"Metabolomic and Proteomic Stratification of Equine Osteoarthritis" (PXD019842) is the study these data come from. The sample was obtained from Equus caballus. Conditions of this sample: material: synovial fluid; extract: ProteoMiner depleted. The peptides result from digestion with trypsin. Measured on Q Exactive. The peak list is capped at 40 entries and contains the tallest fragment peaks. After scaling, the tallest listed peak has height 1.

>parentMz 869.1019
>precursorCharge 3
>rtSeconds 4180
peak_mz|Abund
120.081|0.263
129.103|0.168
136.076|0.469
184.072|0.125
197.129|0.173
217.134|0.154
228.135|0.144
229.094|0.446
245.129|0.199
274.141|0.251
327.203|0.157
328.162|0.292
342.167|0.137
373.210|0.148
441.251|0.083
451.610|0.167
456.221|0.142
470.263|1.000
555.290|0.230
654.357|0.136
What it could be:
1. [Carbamidomethyl]-GNVQVVIPFLTESYNSSQDPPEK (confidence 40%)
Observed mass: 2604.284 Da
Annotation: 470.26 [y4], 136.08 [immonium Y], 229.09 [b2], 328.16 [b3], 120.08 [immonium F], 555.29 [b5], 245.13 [int PF], 129.10 [y1-H2O], 327.20 [int VQV], 217.13 [int PF-CO], 373.21 [y3], 228.14 [int VQ], 456.22 [b4], 654.36 [b6]